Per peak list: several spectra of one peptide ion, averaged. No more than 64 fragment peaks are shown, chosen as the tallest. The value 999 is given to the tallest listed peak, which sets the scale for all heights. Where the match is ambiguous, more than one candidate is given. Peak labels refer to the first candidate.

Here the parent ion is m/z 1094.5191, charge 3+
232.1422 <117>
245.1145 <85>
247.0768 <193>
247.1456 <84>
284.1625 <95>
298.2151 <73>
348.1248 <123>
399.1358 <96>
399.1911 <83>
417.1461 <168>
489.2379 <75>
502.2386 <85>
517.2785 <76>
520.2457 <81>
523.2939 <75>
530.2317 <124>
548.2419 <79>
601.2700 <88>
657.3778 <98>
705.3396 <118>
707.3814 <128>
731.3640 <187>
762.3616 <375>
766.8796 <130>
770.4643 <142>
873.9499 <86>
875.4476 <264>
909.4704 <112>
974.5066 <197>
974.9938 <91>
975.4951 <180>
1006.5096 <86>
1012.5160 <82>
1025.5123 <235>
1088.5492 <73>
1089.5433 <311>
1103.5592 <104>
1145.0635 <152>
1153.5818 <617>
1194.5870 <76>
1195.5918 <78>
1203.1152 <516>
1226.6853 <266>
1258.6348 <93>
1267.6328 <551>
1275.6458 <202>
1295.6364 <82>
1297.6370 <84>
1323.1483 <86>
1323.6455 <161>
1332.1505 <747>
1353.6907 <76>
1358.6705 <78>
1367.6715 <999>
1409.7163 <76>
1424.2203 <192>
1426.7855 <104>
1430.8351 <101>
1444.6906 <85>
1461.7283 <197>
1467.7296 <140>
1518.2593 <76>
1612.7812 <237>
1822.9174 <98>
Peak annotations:
m/z 247.0768: b2
m/z 348.1248: b3
m/z 417.1461: b4-H2O
m/z 520.2457: a5
m/z 530.2317: b5-H2O
m/z 548.2419: b5
m/z 601.2700: b6-H2O
m/z 731.3640: y11++
m/z 766.8796: y12++
m/z 873.9499: y14++
m/z 909.4704: y15++
m/z 974.9938: y16++
m/z 975.4951: y16++ M+1
m/z 1012.5160: y26+++
m/z 1025.5123: y17++
m/z 1089.5433: y18++
m/z 1145.0635: y19-NH3++
m/z 1153.5818: y19++
m/z 1194.5870: y20-NH3++
m/z 1203.1152: y20++
m/z 1258.6348: y21-H2O++
m/z 1267.6328: y21++
m/z 1323.1483: y22-H2O++
m/z 1323.6455: y22-NH3++
m/z 1332.1505: y22++
m/z 1358.6705: y23-H2O++
m/z 1367.6715: y23++
m/z 1424.2203: y24++
m/z 1444.6906: y11-NH3
m/z 1461.7283: y11
m/z 1467.7296: y25++
m/z 1518.2593: y26++
Plausible peptides: {"MDTSLAEEVQQTMATLAPNRFFFMSPYR": "99%"}
Theoretical neutral mass: 3280.5355 Da
Explained intensity: 64%
Cleavages seen: 15 of 27
Source protein: Isochorismate synthase EntC (entC, P0AEJ2)
Residues: 1-28
Residues the ladder does not order: M1-D2, T15-L16, P18-R28

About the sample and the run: Organism of origin: Escherichia coli. The data were collected using HCD fragmentation.